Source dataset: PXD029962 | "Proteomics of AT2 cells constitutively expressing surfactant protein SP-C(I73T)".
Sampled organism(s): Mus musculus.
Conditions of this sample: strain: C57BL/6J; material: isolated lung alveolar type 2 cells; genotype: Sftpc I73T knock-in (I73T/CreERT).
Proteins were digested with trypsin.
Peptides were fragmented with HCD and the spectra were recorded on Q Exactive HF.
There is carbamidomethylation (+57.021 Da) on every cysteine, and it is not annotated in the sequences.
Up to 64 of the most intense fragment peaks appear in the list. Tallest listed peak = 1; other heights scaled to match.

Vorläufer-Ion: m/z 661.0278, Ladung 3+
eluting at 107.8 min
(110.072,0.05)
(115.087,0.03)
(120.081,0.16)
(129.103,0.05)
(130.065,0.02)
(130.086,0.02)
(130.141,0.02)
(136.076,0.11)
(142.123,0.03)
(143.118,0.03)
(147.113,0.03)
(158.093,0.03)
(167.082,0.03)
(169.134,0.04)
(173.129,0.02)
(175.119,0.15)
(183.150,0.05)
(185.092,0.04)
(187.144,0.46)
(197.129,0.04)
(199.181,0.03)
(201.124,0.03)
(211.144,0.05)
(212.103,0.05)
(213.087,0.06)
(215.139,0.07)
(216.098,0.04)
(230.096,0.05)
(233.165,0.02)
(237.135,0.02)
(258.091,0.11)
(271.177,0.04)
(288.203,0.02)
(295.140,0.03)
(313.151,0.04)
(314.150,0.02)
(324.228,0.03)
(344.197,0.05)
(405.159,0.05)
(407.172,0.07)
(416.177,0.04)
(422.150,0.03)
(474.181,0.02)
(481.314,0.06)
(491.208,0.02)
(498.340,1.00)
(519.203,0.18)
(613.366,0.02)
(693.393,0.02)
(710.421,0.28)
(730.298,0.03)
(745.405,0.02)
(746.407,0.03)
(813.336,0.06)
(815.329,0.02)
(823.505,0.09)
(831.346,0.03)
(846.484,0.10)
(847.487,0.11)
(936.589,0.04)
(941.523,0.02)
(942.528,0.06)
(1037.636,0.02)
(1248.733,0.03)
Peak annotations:
- 498.340: y4
- 187.144: a2
- 710.421: y6
- 519.203: int. PCFN
- 120.081: F immonium
- 175.119: y1
- 258.091: int. PC
- 823.505: y7
- 215.139: b2
- 481.314: y4-NH3
- 213.087: int. PD
- 405.159: int. PCF
- 211.144: int. IP
- 230.096: int. PC-CO
- 212.103: int. NP
- 183.150: int. IP-CO
- 197.129: b2-H2O
- 185.092: int. PD-CO
- 313.151: int. PNT
- 271.177: y2-NH3
- 216.098: int. NT
- 936.589: y8
- 422.150: int. CFN
- 295.140: int. PNT-H2O
- 730.298: int. PCFNPN
- 1248.733: y11
- 324.228: int. LLP
- 158.093: y1-NH3
- 613.366: y5
- 288.203: y2
- 693.393: y6-NH3
- 1037.636: y9
Match: TIPCFNPNTLLPDPLLR (prob. 99%)
Mods: only the fixed ones
Elemental formula: C90H145N23O25S
Calculated mass: 1980.0503 Da
Precursor mass error: +5.7 ppm
Share of listed intensity explained: 73%
Cleavages seen: 10 of 16
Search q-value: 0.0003
Observed mass: 1980.062 Da